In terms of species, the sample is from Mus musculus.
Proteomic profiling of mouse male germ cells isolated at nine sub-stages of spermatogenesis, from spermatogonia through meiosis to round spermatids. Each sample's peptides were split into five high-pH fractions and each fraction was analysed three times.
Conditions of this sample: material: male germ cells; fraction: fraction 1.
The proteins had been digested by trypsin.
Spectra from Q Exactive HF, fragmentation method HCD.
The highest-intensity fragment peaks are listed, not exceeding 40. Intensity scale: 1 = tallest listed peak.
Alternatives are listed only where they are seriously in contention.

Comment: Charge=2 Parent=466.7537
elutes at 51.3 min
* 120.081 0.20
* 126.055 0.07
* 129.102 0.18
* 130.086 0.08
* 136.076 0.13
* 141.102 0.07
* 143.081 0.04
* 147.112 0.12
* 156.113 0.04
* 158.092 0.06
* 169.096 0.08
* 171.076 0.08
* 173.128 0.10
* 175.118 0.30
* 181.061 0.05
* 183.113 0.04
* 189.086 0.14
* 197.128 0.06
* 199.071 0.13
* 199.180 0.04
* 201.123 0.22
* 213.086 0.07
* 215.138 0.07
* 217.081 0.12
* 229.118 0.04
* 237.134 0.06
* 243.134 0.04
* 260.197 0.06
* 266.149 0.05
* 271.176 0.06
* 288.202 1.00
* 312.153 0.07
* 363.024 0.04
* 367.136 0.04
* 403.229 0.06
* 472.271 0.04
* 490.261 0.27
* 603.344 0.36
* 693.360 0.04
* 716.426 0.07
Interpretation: ESILSDIR, probability 0.99
Modifications: none
Calculated mass: 931.4975 Da
Share of listed intensity explained: 64%
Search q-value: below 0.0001
Observed mass: 931.493 Da
Labelled peaks:
* 120.081 0.20 <n/a>
* 126.055 0.07 <n/a>
* 129.102 0.18 <n/a>
* 130.086 0.08 <n/a>
* 136.076 0.13 <n/a>
* 141.102 0.07 <n/a>
* 143.081 0.04 <n/a>
* 147.112 0.12 <n/a>
* 156.113 0.04 <n/a>
* 158.092 0.06 <y1-NH3>
* 169.096 0.08 <n/a>
* 171.076 0.08 <n/a>
* 173.128 0.10 <SI-CO internal>
* 175.118 0.30 <y1>
* 181.061 0.05 <n/a>
* 183.113 0.04 <SI-H2O internal>
* 189.086 0.14 <a2>
* 197.128 0.06 <n/a>
* 199.071 0.13 <b2-H2O>
* 199.180 0.04 <n/a>
* 201.123 0.22 <SI internal>
* 213.086 0.07 <n/a>
* 215.138 0.07 <n/a>
* 217.081 0.12 <b2>
* 229.118 0.04 <DI internal>
* 237.134 0.06 <n/a>
* 243.134 0.04 <n/a>
* 260.197 0.06 <n/a>
* 266.149 0.05 <n/a>
* 271.176 0.06 <y2-NH3>
* 288.202 1.00 <y2>
* 312.153 0.07 <b3-H2O>
* 363.024 0.04 <n/a>
* 367.136 0.04 <n/a>
* 403.229 0.06 <y3>
* 472.271 0.04 <n/a>
* 490.261 0.27 <y4>
* 603.344 0.36 <y5>
* 693.360 0.04 <n/a>
* 716.426 0.07 <y6>